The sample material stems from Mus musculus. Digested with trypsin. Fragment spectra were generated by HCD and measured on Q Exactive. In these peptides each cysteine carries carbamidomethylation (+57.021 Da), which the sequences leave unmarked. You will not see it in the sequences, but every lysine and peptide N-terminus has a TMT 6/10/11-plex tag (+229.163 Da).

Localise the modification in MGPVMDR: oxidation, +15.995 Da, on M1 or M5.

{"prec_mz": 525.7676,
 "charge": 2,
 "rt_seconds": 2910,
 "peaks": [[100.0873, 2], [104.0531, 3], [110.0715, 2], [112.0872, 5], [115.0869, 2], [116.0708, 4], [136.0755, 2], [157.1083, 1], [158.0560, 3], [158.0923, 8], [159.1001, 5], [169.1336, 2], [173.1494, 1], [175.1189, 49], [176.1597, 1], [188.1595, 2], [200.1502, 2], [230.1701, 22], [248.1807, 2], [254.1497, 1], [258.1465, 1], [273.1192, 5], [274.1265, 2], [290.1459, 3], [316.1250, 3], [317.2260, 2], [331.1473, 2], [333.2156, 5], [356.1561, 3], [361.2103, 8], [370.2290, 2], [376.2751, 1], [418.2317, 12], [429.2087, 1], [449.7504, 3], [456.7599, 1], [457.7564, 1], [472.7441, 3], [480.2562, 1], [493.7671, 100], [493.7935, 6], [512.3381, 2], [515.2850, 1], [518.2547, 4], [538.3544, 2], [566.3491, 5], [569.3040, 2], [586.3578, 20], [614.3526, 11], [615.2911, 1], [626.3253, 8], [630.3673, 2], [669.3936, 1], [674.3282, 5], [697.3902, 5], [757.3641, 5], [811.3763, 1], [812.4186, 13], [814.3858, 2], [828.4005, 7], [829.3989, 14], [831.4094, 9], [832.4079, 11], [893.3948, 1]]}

MGPVM(ox)DR, modified at M5. Putting the modification on M5 matches b1 at 361.2103, b2 at 418.2317 and b4 at 614.3526; putting it on M1 does not.

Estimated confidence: confident
Marked peaks: immonium M (104.0531); immonium R-NH3 (112.0872); y1-H2O (157.1083); y1-NH3 (158.0923); y1 (175.1189); tag ion (230.1701); int(GPV) (254.1497); y2-NH3 (273.1192); y2 (290.1459); a1 (333.2156); b1 (361.2103); b2 (418.2317); parent-CH4SO++ (493.7671); b3 (515.2850); y5-CH4SO (569.3040); a4 (586.3578); b4 (614.3526); y5-H2O (615.2911); y6-CH4SO (626.3253); b5-CH4SO (697.3902); b6-CH4SO (812.4186)